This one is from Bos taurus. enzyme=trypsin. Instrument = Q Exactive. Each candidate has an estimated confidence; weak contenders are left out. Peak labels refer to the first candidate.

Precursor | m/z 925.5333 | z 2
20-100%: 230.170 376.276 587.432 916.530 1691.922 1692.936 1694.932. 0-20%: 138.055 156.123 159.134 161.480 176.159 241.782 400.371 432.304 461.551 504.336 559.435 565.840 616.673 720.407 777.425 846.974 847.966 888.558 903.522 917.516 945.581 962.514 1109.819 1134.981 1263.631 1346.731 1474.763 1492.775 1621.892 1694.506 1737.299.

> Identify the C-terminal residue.
The residue is lysine (K).

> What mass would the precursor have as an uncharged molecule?
1849.052 Da, which is the difference m/z − 1.00728 multiplied by 2.

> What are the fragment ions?
| m/z | ion |
|---|---|
| 230.170 | cleaved tag |
| 376.276 | y1 |
| 504.336 | y2 |
| 559.435 | a1 |
| 565.840 | b7^2 |
| 587.432 | b1 |
| 720.407 | y4 |
| 777.425 | y5 |
| 888.558 | b4 |
| 916.530 | prec-18^2 |
| 945.581 | b5 |
| 962.514 | y7 |
| 1263.631 | y10 |
| 1346.731 | b9 |
| 1474.763 | b10 |

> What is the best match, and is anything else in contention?
[TMT6plex]-K[TMT6plex]ATEGQGSEQK[TMT6plex]
Probability: 99%
Next best: none

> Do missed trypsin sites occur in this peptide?
1; cleavage was missed after K1.

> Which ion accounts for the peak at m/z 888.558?
The identity of the m/z 888.558 peak is b4: the first 4 residues (KATE), charge 1+.

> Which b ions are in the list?
b1, b4, b5, b7, b9 and b10.

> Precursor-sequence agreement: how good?
Compared with the calculated m/z (925.5330), the error amounts to +0.4 ppm.